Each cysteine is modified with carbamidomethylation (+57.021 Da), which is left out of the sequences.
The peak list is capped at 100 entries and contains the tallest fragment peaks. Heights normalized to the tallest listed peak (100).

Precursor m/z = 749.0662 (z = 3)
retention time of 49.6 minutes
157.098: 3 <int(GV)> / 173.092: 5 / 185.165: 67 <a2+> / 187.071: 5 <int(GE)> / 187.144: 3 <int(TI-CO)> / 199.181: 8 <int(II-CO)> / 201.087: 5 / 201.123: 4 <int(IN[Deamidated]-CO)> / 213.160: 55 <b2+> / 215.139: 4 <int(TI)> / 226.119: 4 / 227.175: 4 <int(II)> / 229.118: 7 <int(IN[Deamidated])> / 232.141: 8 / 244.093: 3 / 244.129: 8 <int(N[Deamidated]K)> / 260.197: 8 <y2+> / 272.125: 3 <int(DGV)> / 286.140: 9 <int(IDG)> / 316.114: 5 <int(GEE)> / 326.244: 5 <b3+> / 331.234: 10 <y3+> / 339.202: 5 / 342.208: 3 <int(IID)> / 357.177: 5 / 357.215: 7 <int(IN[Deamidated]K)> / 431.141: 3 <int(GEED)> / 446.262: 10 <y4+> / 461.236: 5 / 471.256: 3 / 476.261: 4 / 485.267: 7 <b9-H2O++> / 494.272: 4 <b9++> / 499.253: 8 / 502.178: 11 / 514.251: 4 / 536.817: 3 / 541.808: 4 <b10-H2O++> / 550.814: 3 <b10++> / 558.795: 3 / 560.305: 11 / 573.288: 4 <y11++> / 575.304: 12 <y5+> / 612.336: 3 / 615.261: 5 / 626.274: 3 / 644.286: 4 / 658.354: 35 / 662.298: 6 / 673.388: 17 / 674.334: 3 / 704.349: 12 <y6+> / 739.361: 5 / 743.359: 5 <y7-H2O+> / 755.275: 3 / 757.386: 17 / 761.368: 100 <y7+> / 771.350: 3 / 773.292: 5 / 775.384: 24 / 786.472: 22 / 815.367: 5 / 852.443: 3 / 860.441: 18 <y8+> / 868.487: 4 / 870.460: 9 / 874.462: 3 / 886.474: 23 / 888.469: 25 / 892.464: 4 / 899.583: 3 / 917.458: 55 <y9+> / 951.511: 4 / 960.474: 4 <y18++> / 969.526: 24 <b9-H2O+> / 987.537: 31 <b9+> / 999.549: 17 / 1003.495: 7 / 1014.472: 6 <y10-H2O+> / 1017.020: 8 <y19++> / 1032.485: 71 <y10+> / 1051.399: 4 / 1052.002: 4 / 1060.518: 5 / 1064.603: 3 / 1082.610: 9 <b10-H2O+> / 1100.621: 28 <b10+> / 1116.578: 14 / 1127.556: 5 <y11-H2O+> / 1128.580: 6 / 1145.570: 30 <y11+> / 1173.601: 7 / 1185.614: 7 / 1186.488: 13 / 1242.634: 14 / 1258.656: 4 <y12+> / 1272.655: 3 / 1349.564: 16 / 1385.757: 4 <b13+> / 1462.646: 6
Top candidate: IVIN[Deamidated]KDTTTIIDGVGEEDAIK, 90%
Modifications: deamidation on N4; Calculated mass: 2244.1737 Da; Share of listed intensity explained: 60%; Bonds covered: 13 of 20; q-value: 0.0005; Organism: Photorhabdus laumondii; Neutral mass: 2244.177 Da; Residues whose order the peaks leave open: I1-V2, N4-T9, I20-K21

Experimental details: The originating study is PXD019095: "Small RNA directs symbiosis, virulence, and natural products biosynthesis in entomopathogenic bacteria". The biological material was derived from Photorhabdus laumondii. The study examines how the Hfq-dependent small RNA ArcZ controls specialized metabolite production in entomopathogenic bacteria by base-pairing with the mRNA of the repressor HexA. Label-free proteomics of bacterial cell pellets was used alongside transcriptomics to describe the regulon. The protease used was trypsin. Acquired on Q Exactive.